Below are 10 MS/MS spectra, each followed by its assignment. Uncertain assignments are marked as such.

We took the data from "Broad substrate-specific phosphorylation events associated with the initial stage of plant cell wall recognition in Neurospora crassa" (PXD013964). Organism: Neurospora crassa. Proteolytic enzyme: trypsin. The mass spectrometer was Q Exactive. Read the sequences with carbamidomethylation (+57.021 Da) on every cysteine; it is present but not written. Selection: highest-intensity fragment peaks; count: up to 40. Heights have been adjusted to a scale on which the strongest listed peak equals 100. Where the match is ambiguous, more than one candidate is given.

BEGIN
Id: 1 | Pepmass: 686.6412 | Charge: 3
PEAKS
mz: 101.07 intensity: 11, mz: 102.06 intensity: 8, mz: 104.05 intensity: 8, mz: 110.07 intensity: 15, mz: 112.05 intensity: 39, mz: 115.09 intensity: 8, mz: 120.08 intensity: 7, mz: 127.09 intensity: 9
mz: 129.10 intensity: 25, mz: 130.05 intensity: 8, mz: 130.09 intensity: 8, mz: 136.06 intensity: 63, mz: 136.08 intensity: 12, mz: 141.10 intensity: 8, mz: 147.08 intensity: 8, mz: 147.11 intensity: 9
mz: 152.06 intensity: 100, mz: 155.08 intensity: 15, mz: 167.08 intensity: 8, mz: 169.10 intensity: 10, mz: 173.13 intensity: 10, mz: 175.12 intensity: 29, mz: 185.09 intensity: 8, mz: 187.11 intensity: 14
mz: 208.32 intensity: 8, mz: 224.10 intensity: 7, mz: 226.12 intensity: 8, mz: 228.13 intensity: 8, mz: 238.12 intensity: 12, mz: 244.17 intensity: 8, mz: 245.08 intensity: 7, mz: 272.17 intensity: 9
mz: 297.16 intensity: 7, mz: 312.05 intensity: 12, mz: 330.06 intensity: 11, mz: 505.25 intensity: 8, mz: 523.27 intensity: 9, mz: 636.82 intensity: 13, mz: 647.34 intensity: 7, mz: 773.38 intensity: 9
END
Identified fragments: 101.07 is Imm-Q; 104.05 is Imm-M; 110.07 is Imm-H; 175.12 is y1+; 505.25 is b5-H2O+; 523.27 is b5+; 773.38 is y7+
Peptide: HQASVPAQT[Phospho]PTSPGQAMNR (very weak, 35%) or HQASVPAQTPTS[Phospho]PGQAMNR (very weak, 15%)
Too few site-determining ions to place the modification firmly.

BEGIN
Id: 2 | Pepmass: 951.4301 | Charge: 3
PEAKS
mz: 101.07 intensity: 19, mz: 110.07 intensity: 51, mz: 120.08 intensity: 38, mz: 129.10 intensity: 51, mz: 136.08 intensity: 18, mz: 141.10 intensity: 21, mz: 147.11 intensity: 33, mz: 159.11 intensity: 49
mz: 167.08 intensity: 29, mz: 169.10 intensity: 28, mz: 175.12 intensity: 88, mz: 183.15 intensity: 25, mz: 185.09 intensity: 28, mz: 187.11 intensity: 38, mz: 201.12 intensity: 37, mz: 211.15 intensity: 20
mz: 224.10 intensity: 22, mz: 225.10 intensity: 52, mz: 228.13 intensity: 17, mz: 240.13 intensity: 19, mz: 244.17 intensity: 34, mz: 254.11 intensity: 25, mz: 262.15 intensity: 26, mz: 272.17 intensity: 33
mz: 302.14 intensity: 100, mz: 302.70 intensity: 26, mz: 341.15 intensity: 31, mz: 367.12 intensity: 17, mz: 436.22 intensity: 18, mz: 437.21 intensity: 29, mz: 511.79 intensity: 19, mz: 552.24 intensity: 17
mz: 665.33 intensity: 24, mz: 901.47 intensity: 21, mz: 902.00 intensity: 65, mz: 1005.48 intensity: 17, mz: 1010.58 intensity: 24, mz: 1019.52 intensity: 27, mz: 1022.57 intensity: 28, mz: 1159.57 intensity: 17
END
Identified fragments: 120.08 is Imm-F; 159.11 is a2+; 169.10 is b2-H2O+; 175.12 is y1+; 187.11 is b2+; 302.14 is b3+; 437.21 is y3+; 552.24 is y4+; 665.33 is y5+; 1019.52 is y9+; 1159.57 is y11-H3PO4+
Peptide: SVDLPSSATSVTS[Phospho]PSVAS[Phospho]PGSILDFDR (very weak, 30%) or SVDLPS[Phospho]SATSVTSPSVAS[Phospho]PGSILDFDR (very weak, 15%) or SVDLPSSATSVTSPS[Phospho]VAS[Phospho]PGSILDFDR (very weak, 10%) or SVDLPSSATS[Phospho]VTSPSVAS[Phospho]PGSILDFDR (very weak, 10%)
Too few site-determining ions to place the modification firmly.

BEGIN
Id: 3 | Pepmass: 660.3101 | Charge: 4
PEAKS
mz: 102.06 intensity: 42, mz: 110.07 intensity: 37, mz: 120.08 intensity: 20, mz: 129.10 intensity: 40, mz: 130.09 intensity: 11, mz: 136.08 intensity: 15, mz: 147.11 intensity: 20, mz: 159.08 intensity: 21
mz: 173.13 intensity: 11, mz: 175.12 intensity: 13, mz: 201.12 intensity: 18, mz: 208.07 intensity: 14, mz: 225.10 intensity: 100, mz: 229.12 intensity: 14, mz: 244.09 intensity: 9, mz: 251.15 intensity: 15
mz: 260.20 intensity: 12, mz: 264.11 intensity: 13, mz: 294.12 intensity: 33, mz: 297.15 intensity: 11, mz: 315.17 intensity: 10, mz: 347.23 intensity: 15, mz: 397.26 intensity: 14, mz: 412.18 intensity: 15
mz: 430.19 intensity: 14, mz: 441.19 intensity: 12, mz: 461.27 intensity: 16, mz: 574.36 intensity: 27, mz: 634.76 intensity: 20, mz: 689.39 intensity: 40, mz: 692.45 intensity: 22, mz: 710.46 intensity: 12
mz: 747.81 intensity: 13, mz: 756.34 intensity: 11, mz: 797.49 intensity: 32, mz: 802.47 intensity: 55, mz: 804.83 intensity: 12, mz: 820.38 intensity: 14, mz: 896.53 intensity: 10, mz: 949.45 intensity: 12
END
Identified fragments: 102.06 is Imm-E; 110.07 is Imm-H; 120.08 is Imm-F; 129.10 is y1-H2O+; 130.09 is y1-NH3+; 136.08 is Imm-Y; 147.11 is y1+; 173.13 is SI-CO internal; 201.12 is SI internal; 225.10 is b2+; 229.12 is EV internal; 244.09 is EN internal; 260.20 is y2+; 294.12 is b3-H3PO4+; 297.15 is INS-H2O internal; 315.17 is INS internal; 347.23 is y3+; 430.19 is DINS internal; 441.19 is b4-H3PO4+; 461.27 is y4+; 574.36 is y5+; 634.76 is b10++; 689.39 is y6+; 747.81 is b12++; 802.47 is y7+; 804.83 is b13++
Peptide: SHS[Phospho]FSYPRPEPENEVLDINSIK (weak, 60%) or SHSFS[Phospho]YPRPEPENEVLDINSIK (very weak, 30%) or SHSFSY[Phospho]PRPEPENEVLDINSIK (very weak, 10%)
Too few site-determining ions to place the modification firmly.

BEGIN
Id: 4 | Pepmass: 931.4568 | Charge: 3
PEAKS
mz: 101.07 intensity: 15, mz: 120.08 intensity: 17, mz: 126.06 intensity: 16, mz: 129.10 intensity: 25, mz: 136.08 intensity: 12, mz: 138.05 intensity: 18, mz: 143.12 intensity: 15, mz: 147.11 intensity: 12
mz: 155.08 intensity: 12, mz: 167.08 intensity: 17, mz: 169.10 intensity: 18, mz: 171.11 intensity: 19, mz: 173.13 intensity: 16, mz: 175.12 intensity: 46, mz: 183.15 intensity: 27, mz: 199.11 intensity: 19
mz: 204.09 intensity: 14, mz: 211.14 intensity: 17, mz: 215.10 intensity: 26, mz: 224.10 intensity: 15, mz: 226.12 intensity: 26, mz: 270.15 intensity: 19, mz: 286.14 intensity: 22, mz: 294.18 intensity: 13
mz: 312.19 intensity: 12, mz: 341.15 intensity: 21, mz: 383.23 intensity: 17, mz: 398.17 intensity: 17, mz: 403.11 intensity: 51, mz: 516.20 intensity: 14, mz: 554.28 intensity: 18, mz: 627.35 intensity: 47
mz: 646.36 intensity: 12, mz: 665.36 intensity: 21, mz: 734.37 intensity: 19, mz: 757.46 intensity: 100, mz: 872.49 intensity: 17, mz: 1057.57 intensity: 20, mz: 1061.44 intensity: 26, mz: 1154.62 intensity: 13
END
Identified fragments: 101.07 is Imm-Q; 171.11 is a2+; 175.12 is y1+; 199.11 is b2+; 294.18 is b3-H2O+; 312.19 is b3+; 341.15 is GADP internal; 383.23 is b4+; 398.17 is PGGAD internal; 665.36 is b8-H3PO4+; 757.46 is y7+; 872.49 is y8+; 1057.57 is y11+; 1154.62 is y12+
Peptide: TPIAAGAT[Phospho]PIVQSALS[Phospho]PGGADPTTAVLR (moderate, 70%) or TPIAAGATPIVQS[Phospho]ALS[Phospho]PGGADPTTAVLR (very weak, 15%) or TPIAAGAT[Phospho]PIVQS[Phospho]ALSPGGADPTTAVLR (very weak, 5%)
Too few site-determining ions to place the modification firmly.

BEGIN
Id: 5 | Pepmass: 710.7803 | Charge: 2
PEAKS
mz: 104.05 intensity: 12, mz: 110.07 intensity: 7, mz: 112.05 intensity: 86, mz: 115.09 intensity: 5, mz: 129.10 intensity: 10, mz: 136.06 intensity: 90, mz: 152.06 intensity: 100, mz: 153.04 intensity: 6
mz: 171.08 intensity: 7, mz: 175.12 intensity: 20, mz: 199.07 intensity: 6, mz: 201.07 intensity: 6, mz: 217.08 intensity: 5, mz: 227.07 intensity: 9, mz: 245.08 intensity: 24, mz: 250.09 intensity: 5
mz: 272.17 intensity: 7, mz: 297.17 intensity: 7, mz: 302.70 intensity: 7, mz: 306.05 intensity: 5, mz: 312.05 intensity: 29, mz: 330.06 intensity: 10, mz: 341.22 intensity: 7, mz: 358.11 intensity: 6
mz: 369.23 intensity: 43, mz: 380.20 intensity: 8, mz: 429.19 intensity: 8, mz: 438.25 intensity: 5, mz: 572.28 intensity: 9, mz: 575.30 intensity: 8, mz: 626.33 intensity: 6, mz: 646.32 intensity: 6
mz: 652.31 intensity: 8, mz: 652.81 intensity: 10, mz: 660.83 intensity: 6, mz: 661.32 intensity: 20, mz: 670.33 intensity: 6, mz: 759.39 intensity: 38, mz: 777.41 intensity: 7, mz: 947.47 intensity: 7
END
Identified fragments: 104.05 is Imm-M; 110.07 is Imm-H; 175.12 is y1+; 217.08 is a2+; 227.07 is b2-H2O+; 245.08 is b2+; 272.17 is y2+; 358.11 is b3-H2O+; 369.23 is y3+; 380.20 is y7-H3PO4++; 429.19 is y7++; 438.25 is y4-H3PO4+; 575.30 is y5-H3PO4+; 759.39 is y7-H3PO4+; 947.47 is y9-H3PO4+
Peptide: EDMSTPSHS[Phospho]PPR (strong, 95%)
Order taken from the database: E1-D2, M3-T5, P6-S9

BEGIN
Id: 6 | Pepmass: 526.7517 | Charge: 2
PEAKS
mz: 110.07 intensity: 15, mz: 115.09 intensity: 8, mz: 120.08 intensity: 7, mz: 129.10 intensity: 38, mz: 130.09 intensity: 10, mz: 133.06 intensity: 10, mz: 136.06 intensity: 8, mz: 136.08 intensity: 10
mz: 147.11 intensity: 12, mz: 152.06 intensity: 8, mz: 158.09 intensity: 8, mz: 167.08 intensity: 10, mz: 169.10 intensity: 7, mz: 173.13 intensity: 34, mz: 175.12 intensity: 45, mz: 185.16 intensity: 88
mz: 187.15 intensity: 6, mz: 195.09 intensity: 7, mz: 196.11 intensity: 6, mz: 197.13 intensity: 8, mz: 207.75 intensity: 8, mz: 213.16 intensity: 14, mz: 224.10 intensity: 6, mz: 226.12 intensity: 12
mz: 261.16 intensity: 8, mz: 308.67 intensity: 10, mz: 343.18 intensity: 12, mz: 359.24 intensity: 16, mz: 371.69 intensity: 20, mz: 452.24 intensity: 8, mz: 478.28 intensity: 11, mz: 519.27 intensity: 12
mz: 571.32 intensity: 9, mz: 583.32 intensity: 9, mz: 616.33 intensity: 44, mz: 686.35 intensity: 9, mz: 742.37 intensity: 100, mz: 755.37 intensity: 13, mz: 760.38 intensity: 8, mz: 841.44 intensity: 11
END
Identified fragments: 158.09 is y1-NH3+; 175.12 is y1+; 185.16 is a2+; 213.16 is b2+; 308.67 is y5++; 343.18 is y6-H3PO4++; 359.24 is y3+; 371.69 is y7-H3PO4++; 519.27 is y4+; 616.33 is y5+; 742.37 is y7-H3PO4+; 841.44 is y8-H3PO4+
Peptide: LVGS[Phospho]PCAIR (very strong, 99%)
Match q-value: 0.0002
Order taken from the database: L1-V2, G3-S4, A7-I8

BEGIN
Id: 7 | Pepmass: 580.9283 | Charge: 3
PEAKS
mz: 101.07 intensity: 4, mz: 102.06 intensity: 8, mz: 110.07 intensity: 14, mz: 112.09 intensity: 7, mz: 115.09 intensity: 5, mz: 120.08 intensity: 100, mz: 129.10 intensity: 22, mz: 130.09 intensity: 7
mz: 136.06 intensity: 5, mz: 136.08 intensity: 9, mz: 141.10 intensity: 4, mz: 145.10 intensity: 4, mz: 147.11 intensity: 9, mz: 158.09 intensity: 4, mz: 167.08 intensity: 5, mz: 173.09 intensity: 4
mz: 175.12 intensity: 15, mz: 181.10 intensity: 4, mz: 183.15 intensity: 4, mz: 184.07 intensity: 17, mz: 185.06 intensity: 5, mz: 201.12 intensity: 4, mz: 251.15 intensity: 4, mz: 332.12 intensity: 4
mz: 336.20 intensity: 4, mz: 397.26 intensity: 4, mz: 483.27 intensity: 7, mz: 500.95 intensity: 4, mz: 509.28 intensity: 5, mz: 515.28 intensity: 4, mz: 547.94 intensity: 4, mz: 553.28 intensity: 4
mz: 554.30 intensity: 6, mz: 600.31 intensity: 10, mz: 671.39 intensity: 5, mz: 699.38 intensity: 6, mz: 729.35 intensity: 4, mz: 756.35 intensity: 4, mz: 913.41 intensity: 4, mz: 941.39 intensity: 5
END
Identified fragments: 102.06 is Imm-E; 110.07 is Imm-H; 129.10 is y1-H2O+; 130.09 is y1-NH3+; 147.11 is y1+; 397.26 is y3+; 756.35 is y6+
Peptide: KTTSDSLT[Phospho]AEDDHLK (very weak, 20%) or KTTSDS[Phospho]LTAEDDHLK (very weak, 10%) or KTTS[Phospho]DSLTAEDDHLK (very weak, 10%) or KT[Phospho]TSDSLTAEDDHLK (very weak, 10%)
Too few site-determining ions to place the modification firmly.

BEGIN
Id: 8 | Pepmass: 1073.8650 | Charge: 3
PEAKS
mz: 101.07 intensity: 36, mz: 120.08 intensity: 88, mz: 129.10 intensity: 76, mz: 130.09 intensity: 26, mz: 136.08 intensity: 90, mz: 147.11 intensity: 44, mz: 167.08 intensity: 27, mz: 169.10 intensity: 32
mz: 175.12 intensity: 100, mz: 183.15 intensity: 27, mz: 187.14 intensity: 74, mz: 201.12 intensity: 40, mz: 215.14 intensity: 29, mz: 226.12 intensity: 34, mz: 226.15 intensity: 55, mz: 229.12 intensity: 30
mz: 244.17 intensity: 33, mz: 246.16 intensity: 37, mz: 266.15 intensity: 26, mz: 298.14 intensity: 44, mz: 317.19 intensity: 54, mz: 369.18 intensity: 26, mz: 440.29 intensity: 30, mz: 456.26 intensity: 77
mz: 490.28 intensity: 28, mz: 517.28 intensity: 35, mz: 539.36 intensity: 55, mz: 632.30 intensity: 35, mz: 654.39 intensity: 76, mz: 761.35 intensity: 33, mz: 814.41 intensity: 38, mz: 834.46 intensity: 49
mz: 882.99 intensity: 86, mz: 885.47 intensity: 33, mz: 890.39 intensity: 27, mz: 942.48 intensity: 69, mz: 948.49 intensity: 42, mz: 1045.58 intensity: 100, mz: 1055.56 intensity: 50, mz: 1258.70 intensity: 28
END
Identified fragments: 120.08 is Imm-F; 175.12 is y1+; 187.14 is a2+; 215.14 is b2+; 244.17 is a3+; 266.15 is APP internal; 369.18 is b4-NH3+; 456.26 is y4+; 834.46 is y17++; 882.99 is y18++; 1045.58 is y11+
Peptide: TLGNGTFNPDLGTS[Phospho]PPPVSNKPGPGPIAPPSR (weak, 45%) or TLGNGTFNPDLGT[Phospho]SPPPVSNKPGPGPIAPPSR (very weak, 10%) or TLGNGT[Phospho]FNPDLGTSPPPVSNKPGPGPIAPPSR (very weak, 5%)
Too few site-determining ions to place the modification firmly.

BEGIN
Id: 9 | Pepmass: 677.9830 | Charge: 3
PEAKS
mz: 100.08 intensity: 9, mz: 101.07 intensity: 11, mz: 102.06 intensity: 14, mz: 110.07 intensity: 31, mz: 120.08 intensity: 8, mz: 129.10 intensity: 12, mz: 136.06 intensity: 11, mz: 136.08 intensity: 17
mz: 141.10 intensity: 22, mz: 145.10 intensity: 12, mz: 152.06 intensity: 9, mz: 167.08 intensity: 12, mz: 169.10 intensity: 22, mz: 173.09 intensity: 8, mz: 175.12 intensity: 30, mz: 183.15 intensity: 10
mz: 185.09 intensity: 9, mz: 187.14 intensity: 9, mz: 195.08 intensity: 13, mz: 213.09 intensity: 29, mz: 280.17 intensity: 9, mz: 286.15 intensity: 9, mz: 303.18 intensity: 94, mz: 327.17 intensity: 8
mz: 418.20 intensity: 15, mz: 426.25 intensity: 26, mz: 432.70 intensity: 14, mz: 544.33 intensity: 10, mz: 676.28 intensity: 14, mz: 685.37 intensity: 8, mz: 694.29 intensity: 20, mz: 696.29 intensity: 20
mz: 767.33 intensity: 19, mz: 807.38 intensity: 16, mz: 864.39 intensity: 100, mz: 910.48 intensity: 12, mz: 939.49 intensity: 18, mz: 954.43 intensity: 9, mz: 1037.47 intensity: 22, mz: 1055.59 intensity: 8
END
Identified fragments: 101.07 is Imm-Q; 102.06 is Imm-E; 136.08 is Imm-Y; 141.10 is PA-CO internal; 169.10 is PA internal; 175.12 is y1+; 286.15 is y2-NH3+; 303.18 is y2+; 327.17 is b3-H3PO4+; 418.20 is y3+; 426.25 is b4-H3PO4+; 432.70 is y7++; 694.29 is b6-H2O+; 696.29 is y5+; 767.33 is y6+; 807.38 is b7-H2O+; 864.39 is y7+; 954.43 is b8+; 1037.47 is b9-H2O+
Peptide: RTS[Phospho]VSTIETLPAYDDQR (weak, 60%) or RT[Phospho]SVSTIETLPAYDDQR (very weak, 35%)
Too few site-determining ions to place the modification firmly.

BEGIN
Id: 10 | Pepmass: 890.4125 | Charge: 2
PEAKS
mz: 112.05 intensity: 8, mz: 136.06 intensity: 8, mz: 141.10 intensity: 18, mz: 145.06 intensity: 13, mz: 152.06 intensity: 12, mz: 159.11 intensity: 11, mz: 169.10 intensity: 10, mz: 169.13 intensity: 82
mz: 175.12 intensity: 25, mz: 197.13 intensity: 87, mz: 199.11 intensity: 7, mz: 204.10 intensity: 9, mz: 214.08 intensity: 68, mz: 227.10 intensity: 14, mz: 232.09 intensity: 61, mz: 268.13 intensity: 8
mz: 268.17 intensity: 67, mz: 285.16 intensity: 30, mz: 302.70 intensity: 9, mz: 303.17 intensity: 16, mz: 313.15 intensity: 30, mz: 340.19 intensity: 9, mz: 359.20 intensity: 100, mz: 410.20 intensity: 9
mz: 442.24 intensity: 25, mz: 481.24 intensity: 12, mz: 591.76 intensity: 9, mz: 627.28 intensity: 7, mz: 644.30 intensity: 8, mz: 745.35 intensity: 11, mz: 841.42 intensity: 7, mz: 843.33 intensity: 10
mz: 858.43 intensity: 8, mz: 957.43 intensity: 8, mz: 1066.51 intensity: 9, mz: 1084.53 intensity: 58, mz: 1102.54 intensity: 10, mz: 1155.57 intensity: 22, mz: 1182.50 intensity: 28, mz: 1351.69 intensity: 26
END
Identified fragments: 141.10 is AP-CO internal; 145.06 is b2+; 169.10 is AP internal; 169.13 is VP-CO internal; 175.12 is y1+; 197.13 is VP internal; 199.11 is PE-CO internal; 204.10 is a3+; 214.08 is b3-H2O+; 227.10 is PE internal; 232.09 is b3+; 268.17 is PVA internal; 313.15 is b4-H2O+; 340.19 is PEL internal; 359.20 is y3+; 410.20 is b5-H2O+; 442.24 is y4-H3PO4+; 591.76 is y10++; 627.28 is y11++; 644.30 is y6-H3PO4+; 745.35 is y7-H3PO4+; 841.42 is precursor-H3PO4++; 843.33 is y7+; 858.43 is y8-H3PO4+; 1084.53 is y10-H3PO4+; 1155.57 is y11-H3PO4+; 1182.50 is y10+; 1351.69 is y13-H3PO4+
Peptide: SGSVPVAPELTSDT[Phospho]PSR (strong, 95%)
Order taken from the database: S1-G2, V4-V6, P8-L10, T11-T14, P15-S16